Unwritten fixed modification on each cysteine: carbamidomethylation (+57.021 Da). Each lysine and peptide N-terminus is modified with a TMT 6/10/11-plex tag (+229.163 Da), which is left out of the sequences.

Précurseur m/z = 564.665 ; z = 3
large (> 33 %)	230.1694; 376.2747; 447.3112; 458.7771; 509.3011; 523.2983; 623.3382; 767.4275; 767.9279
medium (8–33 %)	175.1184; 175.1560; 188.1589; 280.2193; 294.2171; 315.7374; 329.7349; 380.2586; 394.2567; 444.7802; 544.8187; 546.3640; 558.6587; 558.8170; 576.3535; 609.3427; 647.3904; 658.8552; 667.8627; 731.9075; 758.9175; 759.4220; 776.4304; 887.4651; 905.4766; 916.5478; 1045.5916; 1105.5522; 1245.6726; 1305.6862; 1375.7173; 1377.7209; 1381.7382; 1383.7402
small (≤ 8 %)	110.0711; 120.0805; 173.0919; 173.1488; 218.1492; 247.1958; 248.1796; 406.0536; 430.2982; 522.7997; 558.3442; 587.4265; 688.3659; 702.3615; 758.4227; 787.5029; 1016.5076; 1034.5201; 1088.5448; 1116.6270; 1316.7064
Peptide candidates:
1) KAEEEAEAK [high, 99%]
Theoretical neutral mass: 1690.9710 Da
Share of listed intensity explained: 56%
Observed mass: 1690.973 Da
Annotated peaks: 376.2747 is y1 | 447.3112 is y2 | 576.3535 is y3 | 647.3904 is y4 | 776.4304 is y5 | 905.4766 is y6 | 1034.5201 is y7 | 1105.5522 is y8 | 587.4265 is b1 | 294.2171 is b1^2+ | 329.7349 is b2^2+ | 787.5029 is b3 | 394.2567 is b3^2+ | 916.5478 is b4 | 458.7771 is b4^2+ | 1045.5916 is b5 | 523.2983 is b5^2+ | 1116.6270 is b6 | 558.8170 is b6^2+ | 1245.6726 is b7 | 623.3382 is b7^2+ | 1316.7064 is b8 | 658.8552 is b8^2+ | 558.3442 is y3-18 | 758.4227 is y5-18 | 887.4651 is y6-18 | 1016.5076 is y7-18 | 558.6587 is precursor-18^3+ | 230.1694 is whole tag

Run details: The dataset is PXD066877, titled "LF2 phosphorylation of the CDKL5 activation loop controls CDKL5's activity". Source species: Chlamydomonas reinhardtii. Sample details: method: TMT 6-plex, Q Exactive Plus. Proteins were subjected to digestion with trypsin. The fragmentation method was HCD.